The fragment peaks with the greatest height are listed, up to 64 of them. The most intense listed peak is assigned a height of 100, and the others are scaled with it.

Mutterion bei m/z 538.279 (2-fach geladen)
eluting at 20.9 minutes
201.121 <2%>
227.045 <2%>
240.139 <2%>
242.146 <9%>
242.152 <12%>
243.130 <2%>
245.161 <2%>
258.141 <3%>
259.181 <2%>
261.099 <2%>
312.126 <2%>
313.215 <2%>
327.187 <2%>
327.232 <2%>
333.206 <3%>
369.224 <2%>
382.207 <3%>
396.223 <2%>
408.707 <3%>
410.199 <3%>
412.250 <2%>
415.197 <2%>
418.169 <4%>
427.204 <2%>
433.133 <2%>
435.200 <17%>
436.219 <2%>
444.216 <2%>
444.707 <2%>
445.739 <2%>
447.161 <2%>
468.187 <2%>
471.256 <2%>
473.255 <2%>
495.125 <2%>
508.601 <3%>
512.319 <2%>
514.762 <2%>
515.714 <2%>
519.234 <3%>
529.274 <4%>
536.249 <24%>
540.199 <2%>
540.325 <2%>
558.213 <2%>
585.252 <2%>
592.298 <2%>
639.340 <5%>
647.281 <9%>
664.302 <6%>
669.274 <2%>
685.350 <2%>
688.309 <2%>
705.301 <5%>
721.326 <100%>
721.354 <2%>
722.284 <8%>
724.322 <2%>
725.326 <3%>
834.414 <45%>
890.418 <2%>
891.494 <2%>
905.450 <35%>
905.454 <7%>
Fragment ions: 242.152 = b(3) | 258.141 = y(2)-NH3 | 408.707 = y(7)-H2O++ | 412.250 = b(5) | 418.169 = y(3)-NH3 | 435.200 = y(3) | 444.216 = y(8)-H2O++ | 444.707 = y(8)-NH3++ | 447.161 = internal GQTC(+57.02) | 512.319 = a(6) | 529.274 = p-H2O++ | 536.249 = y(4) | 540.325 = b(6) | 647.281 = y(5)-NH3 | 664.302 = y(5) | 721.326 = y(6) | 834.414 = y(7) | 905.450 = y(8)
Suggested sequence: GIALGQTC(+57.02)QK (0.99)
Modifications: carbamidomethylation on C8; Formula: C44H78N14O15S; Calculated mass: 1074.5492 Da; Explained intensity: 71%; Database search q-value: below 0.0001; Protein's organism: Caulobacter vibrioides; Termini: one end was not made by the enzyme

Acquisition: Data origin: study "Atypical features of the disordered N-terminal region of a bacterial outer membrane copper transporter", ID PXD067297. Species of origin: Caulobacter vibrioides NA1000. Proteins were proteolysed with trypsin. The instrument in this experiment was timsTOF Pro.